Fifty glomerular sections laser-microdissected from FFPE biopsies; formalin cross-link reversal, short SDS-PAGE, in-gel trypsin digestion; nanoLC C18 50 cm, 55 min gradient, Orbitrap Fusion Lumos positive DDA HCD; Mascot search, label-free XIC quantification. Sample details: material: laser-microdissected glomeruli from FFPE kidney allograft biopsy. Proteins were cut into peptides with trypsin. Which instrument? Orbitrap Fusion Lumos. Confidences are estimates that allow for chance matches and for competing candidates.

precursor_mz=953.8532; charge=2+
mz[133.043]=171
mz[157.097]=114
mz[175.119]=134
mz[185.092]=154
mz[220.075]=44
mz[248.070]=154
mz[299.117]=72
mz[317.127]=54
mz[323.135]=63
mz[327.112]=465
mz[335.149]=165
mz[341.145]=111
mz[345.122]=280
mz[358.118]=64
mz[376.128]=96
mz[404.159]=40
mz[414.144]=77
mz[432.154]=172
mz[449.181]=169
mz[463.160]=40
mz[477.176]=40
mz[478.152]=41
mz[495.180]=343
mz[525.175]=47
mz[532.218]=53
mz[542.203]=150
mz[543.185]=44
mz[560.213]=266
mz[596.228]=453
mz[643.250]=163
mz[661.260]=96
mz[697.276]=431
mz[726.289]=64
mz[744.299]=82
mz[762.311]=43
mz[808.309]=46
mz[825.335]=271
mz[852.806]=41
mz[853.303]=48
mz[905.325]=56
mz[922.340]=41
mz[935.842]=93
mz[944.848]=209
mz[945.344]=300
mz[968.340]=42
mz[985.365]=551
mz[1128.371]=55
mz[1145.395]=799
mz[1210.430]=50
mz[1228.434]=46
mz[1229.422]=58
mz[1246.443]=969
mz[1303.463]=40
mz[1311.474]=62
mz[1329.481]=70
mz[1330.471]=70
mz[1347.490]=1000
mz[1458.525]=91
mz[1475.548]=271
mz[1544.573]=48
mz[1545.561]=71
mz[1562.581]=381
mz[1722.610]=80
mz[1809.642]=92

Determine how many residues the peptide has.
Its length is 15 residues.

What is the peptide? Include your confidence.
PSC[Carbamidomethyl]SQTTC[Carbamidomethyl]C[Carbamidomethyl]QTTC[Carbamidomethyl]C[Carbamidomethyl]R, 90%

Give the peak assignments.
133.043 (immonium C(cam)), 157.097 (a2), 175.119 (y1), 185.092 (b2), 220.075 (internal SC[Carbamidomethyl]-CO), 248.070 (internal SC[Carbamidomethyl]), 317.127 (a3), 327.112 (b3-H2O), 335.149 (y2), 345.122 (b3), 358.118 (internal C[Carbamidomethyl]SQ-H2O), 376.128 (internal C[Carbamidomethyl]SQ), 404.159 (a4), 414.144 (b4-H2O), 432.154 (b4), 463.160 (internal SC[Carbamidomethyl]SQ), 477.176 (internal C[Carbamidomethyl]SQT), 478.152 (y3-NH3), 495.180 (y3), 532.218 (a5), 542.203 (b5-H2O), 543.185 (b5-NH3), 560.213 (b5), 596.228 (y4), 643.250 (b6-H2O), 661.260 (b6), 697.276 (y5), 744.299 (b7-H2O), 762.311 (b7), 808.309 (y6-NH3), 825.335 (y6), 852.806 (y13-H2O(2+)), 853.303 (y13-NH3(2+)), 905.325 (y14(2+)), 922.340 (b8), 944.848 (precursor-H2O(2+)), 945.344 (precursor-NH3(2+)), 968.340 (y7-NH3), 985.365 (y7), 1128.371 (y8-NH3), 1145.395 (y8), 1210.430 (b10), 1228.434 (y9-H2O), 1229.422 (y9-NH3), 1246.443 (y9), 1311.474 (b11), 1329.481 (y10-H2O), 1330.471 (y10-NH3), 1347.490 (y10), 1458.525 (y11-NH3), 1475.548 (y11), 1544.573 (y12-H2O), 1545.561 (y12-NH3), 1562.581 (y12), 1722.610 (y13), 1809.642 (y14)

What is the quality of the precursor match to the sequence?
The error is +1.2 ppm, given a calculated m/z of 953.8521.

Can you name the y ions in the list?
y1, y2, y3, y4, y5, y6, y7, y8, y9, y10, y11, y12, y13 and y14.